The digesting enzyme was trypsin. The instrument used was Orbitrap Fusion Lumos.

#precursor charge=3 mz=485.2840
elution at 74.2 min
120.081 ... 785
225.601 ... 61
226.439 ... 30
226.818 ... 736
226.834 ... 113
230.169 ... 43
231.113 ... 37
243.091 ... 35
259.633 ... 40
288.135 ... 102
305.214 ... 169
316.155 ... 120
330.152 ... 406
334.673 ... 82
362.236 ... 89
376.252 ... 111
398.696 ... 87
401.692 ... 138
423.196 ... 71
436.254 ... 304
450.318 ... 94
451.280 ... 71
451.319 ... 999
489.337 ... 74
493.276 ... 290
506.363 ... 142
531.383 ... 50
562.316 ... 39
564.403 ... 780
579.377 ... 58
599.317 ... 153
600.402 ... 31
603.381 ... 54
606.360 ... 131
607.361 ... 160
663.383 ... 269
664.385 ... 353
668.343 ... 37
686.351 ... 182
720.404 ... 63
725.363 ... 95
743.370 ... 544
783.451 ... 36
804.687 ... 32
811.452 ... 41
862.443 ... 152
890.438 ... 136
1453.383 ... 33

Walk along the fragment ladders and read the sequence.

Precursor: m/z 485.2840; charge: 3+; neutral mass: 1452.830 Da.

b series (read from the N-terminus; start 1.007, a proton):
b1 436.254: +435.247 = M with the terminal +304.21
b2 599.317: +163.063 = Y
b3 686.351: +87.034 = S
b4 743.370: +57.019 = G
b5 890.438: +147.068 = F
Interval from the last b ion to the full peptide (MH+ less H2O): 545.39 = a gap that could be K(+304.21) + L/I

Putting the steps together: (tmtpro)-MYSGF<545.39>. This is not a full sequence.

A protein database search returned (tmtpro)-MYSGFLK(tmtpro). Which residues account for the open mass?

545.39: LK(tmtpro), 545.386 by calculation
The whole peptide comes to 1452.830 Da, against 1452.830 measured.

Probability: 99%
Fragment annotation: 120.081 immonium F; 305.214 whole tag; 436.254 b1; 451.319 y1; 564.403 y2; 599.317 b2; 668.343 b3-H2O; 686.351 b3; 725.363 b4-H2O; 743.370 b4; 862.443 a5; 890.438 b5